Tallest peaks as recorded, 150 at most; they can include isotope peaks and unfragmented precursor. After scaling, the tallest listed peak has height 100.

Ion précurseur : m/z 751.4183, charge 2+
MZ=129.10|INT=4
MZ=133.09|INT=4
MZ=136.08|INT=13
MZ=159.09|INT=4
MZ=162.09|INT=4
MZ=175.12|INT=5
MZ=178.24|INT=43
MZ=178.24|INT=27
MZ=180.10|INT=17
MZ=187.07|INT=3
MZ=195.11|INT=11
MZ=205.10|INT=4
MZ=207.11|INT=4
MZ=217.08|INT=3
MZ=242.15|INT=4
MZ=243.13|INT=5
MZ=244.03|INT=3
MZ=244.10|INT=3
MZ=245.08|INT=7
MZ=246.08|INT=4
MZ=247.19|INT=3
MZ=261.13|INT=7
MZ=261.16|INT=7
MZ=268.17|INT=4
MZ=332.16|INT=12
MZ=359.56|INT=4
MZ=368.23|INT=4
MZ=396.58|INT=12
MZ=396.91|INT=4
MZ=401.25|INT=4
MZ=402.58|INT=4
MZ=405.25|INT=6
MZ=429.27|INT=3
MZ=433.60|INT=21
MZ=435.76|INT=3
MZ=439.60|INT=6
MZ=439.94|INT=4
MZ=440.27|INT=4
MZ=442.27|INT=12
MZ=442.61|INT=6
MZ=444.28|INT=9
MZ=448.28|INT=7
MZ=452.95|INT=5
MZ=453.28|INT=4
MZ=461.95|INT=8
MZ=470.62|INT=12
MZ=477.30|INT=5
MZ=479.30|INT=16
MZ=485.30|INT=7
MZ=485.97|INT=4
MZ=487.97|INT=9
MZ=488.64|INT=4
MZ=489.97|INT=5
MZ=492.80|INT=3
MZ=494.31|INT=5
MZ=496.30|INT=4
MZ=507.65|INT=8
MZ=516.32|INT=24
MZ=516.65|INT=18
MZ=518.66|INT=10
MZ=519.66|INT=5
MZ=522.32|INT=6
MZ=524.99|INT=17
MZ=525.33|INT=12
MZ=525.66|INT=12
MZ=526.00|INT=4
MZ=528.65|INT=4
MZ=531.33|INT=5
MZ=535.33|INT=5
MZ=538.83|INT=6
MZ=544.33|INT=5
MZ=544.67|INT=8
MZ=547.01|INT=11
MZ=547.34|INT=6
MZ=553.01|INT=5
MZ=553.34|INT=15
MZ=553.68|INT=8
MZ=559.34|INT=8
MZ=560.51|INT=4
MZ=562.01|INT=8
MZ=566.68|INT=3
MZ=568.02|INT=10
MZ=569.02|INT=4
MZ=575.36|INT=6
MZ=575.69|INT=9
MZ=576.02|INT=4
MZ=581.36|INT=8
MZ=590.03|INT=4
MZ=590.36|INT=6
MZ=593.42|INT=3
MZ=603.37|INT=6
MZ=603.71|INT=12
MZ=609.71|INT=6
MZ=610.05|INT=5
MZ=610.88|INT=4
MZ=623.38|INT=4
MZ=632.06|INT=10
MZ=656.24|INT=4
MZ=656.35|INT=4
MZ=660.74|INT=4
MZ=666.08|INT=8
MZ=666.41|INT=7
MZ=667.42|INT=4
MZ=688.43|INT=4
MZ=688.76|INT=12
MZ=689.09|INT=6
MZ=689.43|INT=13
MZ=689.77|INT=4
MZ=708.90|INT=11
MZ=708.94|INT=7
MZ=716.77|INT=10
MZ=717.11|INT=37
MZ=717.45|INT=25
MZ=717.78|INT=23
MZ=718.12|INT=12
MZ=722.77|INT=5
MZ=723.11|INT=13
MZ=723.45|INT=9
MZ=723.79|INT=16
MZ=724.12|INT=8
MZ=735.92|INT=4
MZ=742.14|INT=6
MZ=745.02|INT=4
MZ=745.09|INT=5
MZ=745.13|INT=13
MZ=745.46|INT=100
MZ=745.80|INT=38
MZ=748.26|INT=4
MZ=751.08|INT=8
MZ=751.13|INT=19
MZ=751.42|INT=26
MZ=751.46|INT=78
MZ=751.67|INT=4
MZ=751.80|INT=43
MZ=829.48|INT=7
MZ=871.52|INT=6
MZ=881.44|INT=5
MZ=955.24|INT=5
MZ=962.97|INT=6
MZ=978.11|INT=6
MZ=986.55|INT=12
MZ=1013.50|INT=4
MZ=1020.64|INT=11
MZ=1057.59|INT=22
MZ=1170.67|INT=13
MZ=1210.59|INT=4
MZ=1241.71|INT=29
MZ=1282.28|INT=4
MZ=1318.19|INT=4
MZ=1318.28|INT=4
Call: LM[+15.9949]ALADLDELLIR
Probability: 0.80
Other contenders: something unlisted [0.20]
Measured neutral mass: 1500.822 Da
Fragment assignments: y1 = 175.12, y7 = 871.52, y8 = 986.55, y9 = 1057.59, y10 = 1170.67, y11 = 1241.71, b2 = 261.13, b3 = 332.16, b3-CH4SO = 268.17, precursor^2 = 751.42

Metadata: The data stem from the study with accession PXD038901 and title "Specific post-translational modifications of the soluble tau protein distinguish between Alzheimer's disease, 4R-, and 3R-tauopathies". Organism: Homo sapiens. Sarkosyl fractionation of cortex; soluble tau immunoprecipitated (HJ8.7), insoluble pellet urea-solubilised; trypsin digestion; nanoLC C18, Orbitrap Fusion Lumos, DDA HCD for PTMs and SureQuant PRM with AQUA peptides for isoforms. Sample details: material: post mortem brain cortex. Proteins were digested with trypsin. Fragmentation was carried out by HCD, with Orbitrap Fusion Lumos as the instrument.